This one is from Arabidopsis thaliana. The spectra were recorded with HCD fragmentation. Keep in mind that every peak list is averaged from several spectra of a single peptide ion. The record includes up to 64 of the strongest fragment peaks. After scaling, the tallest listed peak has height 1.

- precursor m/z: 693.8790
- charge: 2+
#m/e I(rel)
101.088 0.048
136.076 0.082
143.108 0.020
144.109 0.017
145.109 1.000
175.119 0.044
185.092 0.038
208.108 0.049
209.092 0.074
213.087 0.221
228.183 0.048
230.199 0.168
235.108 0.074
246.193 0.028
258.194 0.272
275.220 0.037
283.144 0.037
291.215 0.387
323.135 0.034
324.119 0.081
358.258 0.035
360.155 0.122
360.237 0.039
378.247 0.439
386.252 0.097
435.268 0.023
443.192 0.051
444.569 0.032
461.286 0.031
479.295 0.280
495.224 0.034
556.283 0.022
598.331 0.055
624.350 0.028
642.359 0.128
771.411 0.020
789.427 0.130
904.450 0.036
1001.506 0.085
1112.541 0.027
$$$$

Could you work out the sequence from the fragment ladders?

The precursor ion at m/z 693.8790 carries charge 2+, so its neutral mass is 1385.743 Da.

The y-ion series, read from the C-terminus, with a start of 19.018 (water plus a proton):
y1 291.215: +272.197 = K(+144.10)
y2 378.247: +87.032 = S
y3 479.295: +101.048 = T
y4 642.359: +163.064 = Y
y5 789.427: +147.068 = F
y6 904.450: +115.023 = D
y7 1001.506: +97.056 = P
Gap between the last y ion and the whole peptide (MH+): 385.24 = a gap that fits L/I + Q, after taking off the terminal +144.10 (order open)

From a start of one proton (1.007), the b ions read from the N-terminal end:
b1 258.194: +257.187 = L/I with the terminal +144.10
b2 386.252: +128.058 = Q
b4 598.331: +212.079 = a gap that fits D + P (order open)

Assigned peptide (+144.10)-IQPDFYTSK(+144.10), theoretical mass 1385.743 Da. The ladders do not distinguish L from I.

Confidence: 0.99
Marked peaks: 145.109 [intact tag]; 378.247 [y2]; 291.215 [y1]; 479.295 [y3]; 258.194 [b1]; 213.087 [int PD]; 230.199 [a1]; 789.427 [y5]; 642.359 [y4]; 360.155 [int PDF]; 386.252 [b2]; 1001.506 [y7]; 136.076 [imm Y]; 598.331 [b4]; 360.237 [y2-H2O]; 185.092 [int PD-CO]; 904.450 [y6]; 358.258 [a2]; 461.286 [y3-H2O]; 624.350 [y4-H2O]; 1112.541 [y8-NH3]; 556.283 [y8-H2O++]; 771.411 [y5-H2O]